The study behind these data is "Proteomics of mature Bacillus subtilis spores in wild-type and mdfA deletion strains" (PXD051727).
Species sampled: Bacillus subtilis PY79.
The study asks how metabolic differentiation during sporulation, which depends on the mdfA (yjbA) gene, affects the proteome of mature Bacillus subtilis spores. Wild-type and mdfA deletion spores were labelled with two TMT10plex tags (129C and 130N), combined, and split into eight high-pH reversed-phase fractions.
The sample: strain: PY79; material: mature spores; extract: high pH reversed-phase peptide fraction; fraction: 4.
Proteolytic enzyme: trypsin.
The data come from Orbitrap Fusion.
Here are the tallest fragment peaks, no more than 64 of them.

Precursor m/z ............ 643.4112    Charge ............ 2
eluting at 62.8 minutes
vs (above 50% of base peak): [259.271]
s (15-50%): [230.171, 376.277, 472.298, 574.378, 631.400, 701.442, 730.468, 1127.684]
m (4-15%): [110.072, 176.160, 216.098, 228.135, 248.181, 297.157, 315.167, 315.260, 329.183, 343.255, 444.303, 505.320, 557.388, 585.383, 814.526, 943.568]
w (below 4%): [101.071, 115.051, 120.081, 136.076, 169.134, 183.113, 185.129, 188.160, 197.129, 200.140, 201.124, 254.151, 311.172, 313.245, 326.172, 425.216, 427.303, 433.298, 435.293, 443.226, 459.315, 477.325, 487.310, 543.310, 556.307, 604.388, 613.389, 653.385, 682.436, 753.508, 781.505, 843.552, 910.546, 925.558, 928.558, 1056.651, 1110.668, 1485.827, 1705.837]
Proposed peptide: (+229.16)-LELPVEK(+229.16)
Confidence: 99%
PTMs: a TMT 6/10/11-plex tag on the N-terminus and a TMT 6/10/11-plex tag on K7
Error: +1.5 ppm
Matched intensity: 41%
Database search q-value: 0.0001
Order taken from the database: none
Peak identities: [(376.277, "y1"), (505.320, "y2"), (604.388, "y3"), (701.442, "y4"), (814.526, "y5"), (943.568, "y6"), (343.255, "b1"), (472.298, "b2"), (585.383, "b3"), (682.436, "b4"), (781.505, "b5"), (910.546, "b6"), (487.310, "y2-H2O"), (925.558, "y6-H2O"), (315.260, "a1"), (444.303, "a2"), (557.388, "a3"), (753.508, "a5"), (326.172, "int PVE"), (230.171, "cleaved tag")]